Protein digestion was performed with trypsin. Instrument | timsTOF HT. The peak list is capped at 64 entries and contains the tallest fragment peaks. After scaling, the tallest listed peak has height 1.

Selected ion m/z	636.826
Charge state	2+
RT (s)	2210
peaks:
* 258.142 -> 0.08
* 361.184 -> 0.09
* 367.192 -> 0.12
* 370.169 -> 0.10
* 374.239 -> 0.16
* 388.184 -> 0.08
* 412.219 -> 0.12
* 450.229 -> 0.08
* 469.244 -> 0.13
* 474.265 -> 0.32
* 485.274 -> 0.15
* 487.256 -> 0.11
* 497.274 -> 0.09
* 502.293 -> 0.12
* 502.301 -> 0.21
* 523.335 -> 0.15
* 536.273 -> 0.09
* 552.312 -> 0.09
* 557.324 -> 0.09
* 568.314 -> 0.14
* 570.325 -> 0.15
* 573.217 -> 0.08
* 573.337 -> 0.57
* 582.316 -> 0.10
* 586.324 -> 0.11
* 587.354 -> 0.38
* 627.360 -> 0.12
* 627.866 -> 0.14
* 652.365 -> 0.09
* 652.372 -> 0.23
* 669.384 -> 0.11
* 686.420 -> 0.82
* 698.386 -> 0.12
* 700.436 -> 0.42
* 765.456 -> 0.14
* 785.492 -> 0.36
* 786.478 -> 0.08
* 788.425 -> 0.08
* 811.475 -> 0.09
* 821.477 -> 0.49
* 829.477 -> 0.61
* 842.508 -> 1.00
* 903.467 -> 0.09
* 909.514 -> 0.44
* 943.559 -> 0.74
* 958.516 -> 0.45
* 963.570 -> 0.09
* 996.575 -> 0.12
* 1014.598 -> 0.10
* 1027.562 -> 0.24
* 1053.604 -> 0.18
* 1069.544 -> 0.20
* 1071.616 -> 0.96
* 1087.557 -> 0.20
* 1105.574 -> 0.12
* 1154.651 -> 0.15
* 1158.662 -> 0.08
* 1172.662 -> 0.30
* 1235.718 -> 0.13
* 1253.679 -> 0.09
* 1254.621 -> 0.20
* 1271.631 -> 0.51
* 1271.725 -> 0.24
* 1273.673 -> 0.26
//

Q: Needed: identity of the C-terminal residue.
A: R = arginine.

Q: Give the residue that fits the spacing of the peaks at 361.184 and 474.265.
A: Peak-to-peak difference 113.081; matches leucine or isoleucine (L/I), residue mass 113.084.

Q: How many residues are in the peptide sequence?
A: Residues: 11.

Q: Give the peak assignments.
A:
y3 +DAR 361.18
y4 +L 474.27
y5 +I 587.35
y6 +L 700.44
y7 +E 829.48
y8 +E 958.52
y9 +E 1087.56
b5 573.22
y5-17 570.33
y7-18 811.48
y9-18 1069.54

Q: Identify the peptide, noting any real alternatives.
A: ANEEELILDAR [99%]